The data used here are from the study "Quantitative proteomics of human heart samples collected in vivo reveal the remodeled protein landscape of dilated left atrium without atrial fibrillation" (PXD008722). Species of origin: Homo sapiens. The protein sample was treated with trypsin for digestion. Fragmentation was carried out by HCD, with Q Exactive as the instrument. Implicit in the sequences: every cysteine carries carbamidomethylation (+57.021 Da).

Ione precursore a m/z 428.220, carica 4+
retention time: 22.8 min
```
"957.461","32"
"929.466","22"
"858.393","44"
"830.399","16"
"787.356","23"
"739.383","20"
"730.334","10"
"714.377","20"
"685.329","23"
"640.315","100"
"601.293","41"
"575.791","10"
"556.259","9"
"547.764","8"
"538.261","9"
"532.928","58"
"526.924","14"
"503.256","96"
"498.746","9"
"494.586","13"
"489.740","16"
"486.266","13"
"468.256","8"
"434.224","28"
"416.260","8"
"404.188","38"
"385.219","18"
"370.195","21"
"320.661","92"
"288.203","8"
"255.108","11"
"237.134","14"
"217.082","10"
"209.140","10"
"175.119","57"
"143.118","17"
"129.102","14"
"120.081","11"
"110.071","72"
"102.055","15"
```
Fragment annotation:
- 102.06: E immonium
- 110.07: H immonium
- 175.12: y_1
- 209.14: internal VH-CO
- 217.08: internal TD
- 237.13: internal VH
- 320.66: y_5²⁺
- 370.20: y_6²⁺
- 385.22: b_3
- 404.19: y_3
- 434.22: y_8²⁺
- 486.27: internal DRLT
- 489.74: y_9-H2O²⁺
- 494.59: y_13³⁺
- 498.75: y_9²⁺
- 503.26: y_4
- 532.93: y_14³⁺
- 556.26: y_10²⁺
- 640.32: y_5
- 714.38: b_6
- 739.38: y_6
Top candidate: IDRLTDEGAVHVNDR (high, 99%)
Elemental formula: C70H116N24O26; Theoretical neutral mass: 1708.8493 Da; Intensity explained: 69%; Protein's organism: Homo sapiens; Order not shown by the fragments: L4-T5, G8-A9, N13-D14